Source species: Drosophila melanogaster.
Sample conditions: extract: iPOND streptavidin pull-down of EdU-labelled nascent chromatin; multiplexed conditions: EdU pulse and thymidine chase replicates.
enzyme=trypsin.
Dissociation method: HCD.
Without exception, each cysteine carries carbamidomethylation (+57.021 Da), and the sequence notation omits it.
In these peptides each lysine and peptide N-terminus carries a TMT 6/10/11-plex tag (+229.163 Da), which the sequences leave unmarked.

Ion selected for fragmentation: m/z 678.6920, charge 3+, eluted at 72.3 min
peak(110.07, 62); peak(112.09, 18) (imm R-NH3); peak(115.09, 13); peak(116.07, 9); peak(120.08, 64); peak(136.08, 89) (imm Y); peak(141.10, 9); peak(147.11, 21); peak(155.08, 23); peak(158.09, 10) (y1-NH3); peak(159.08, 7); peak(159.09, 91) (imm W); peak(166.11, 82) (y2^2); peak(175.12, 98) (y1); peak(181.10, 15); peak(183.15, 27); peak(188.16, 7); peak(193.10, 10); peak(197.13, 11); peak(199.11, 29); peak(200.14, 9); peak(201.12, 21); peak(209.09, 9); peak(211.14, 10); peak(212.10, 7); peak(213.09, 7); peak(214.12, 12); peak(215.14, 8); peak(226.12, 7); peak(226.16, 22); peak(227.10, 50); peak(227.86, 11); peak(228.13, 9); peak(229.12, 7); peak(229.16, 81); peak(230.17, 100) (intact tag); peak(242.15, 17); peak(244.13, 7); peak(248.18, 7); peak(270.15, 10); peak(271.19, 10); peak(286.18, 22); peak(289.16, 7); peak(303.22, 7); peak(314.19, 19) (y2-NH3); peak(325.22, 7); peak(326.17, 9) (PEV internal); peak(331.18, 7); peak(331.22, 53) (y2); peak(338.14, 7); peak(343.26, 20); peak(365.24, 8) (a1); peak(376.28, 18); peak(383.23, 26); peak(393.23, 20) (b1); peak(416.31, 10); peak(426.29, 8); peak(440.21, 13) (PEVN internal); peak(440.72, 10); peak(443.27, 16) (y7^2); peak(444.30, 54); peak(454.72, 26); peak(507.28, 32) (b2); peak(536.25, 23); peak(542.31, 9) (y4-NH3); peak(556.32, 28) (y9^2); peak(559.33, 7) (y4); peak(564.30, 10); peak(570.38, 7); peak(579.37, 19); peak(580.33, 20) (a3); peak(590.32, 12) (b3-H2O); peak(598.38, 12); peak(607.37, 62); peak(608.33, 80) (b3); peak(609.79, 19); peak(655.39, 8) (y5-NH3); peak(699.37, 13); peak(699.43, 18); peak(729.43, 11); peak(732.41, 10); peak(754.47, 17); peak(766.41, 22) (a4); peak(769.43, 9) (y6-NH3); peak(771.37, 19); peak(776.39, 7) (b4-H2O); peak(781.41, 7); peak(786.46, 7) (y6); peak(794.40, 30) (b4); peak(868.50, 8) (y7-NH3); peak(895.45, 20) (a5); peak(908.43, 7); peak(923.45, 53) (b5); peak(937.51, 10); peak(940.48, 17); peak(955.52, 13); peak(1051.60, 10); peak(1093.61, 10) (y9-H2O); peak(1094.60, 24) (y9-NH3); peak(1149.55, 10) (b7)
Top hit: YNTWEPEVNILDRR 99%
Modifications: only the fixed ones; Elemental formula: C88[13C]4H141N24[15N]O27; Bond coverage: 10 of 13; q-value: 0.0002; Organism: Drosophila melanogaster; Observed mass: 2033.054 Da; Order not shown by the fragments: P6-E7, N9-I10, L11-D12